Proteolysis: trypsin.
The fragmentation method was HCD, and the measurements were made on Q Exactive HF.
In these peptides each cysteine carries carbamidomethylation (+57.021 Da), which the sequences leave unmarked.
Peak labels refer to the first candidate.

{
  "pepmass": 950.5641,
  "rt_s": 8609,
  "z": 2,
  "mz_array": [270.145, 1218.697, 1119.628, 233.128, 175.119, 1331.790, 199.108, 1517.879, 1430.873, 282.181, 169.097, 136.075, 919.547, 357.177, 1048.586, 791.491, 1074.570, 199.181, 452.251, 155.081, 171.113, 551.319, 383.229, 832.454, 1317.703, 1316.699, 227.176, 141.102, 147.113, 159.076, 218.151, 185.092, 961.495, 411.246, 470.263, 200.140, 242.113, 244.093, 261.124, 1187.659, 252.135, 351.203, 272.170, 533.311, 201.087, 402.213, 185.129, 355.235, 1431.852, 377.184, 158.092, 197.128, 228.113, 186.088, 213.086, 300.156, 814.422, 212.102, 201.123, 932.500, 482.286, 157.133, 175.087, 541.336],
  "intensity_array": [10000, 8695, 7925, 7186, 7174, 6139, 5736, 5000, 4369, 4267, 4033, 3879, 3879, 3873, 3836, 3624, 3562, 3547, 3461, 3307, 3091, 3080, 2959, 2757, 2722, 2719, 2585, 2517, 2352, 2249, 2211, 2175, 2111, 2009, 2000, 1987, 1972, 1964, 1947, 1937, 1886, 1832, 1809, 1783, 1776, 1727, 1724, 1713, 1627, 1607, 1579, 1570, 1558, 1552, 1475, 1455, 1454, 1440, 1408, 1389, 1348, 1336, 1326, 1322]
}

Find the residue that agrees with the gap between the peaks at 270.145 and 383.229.
The separation is 113.084, consistent with leucine or isoleucine (L/I) at residue mass 113.084.

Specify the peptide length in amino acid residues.
18 residues long.

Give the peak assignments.
y1 +R 175.119, y3 +HV 411.246, y4 +A 482.286, y7 +PLV 791.491, y8 +Q 919.547, y9 +E 1048.586, y10 +A 1119.628, y11 +V 1218.697, y12 +I 1331.790, y14 +SV 1517.879, b2 +TP 199.108, b3 +A 270.145, b4 +L 383.229, b5 +S 470.263, y1-17 158.092, b3-18 252.135, b5-18 452.251, b6-18 551.319, a2 171.113, a4 355.235, internal PA-28 141.102, internal AL-28 157.133, internal PA 169.097, internal AL 185.129, internal AE 201.087, internal LS 201.123, internal PAL 282.181, internal VAE 300.156

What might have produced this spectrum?
TPALSVIVAEQPLVAHVR (0.99)

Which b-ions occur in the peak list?
b2, b3, b4 and b5.

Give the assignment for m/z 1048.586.
m/z 1048.586 = y9; the last 9 residues (EQPLVAHVR), charge 1+.

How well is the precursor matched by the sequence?
Theoretical m/z = 950.5544, thus error = +10.2 ppm.